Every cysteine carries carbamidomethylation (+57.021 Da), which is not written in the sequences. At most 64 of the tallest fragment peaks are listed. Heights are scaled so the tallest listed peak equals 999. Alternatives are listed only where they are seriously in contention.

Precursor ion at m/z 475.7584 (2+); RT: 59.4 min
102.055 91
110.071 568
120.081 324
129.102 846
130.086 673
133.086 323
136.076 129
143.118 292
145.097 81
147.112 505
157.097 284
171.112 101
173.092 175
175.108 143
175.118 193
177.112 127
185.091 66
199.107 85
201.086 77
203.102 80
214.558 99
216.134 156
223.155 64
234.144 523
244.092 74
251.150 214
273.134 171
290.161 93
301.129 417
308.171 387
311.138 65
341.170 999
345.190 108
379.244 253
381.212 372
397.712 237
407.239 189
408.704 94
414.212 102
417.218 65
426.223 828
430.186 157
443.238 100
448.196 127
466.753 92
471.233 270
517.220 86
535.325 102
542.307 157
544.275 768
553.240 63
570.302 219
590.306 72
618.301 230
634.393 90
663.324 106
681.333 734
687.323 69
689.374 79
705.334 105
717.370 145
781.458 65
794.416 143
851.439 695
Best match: VGLHYFSK, probability 99%
Mass error: +0.1 ppm | Explained intensity: 80% | Termini: one end was not made by the enzyme
Fragment assignments: imm H 110.071, imm F 120.081, a2 129.102, y1-NH3 130.086, imm Y 136.076, int GL-CO 143.118, y1 147.112, b2 157.097, int GL 171.112, y2-H2O 216.134, int LH-CO 223.155, y2 234.144, int LH 251.150, int HY-CO 273.134, int HY 301.129, int GLH 308.171, int YF 311.138, y5^2+ 341.170, a4 379.244, y3 381.212, y6^2+ 397.712, b4 407.239, int LHY 414.212, y7-H2O^2+ 417.218, y7^2+ 426.223, int HYF 448.196, p-H2O^2+ 466.753, int GLHY 471.233, a5 542.307, y4 544.275, b5 570.302, y5-H2O 663.324, y5 681.333, a6 689.374, b6 717.370, y6 794.416, y7 851.439

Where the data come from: Digestion enzyme: trypsin. The measurements were made on Q Exactive HF.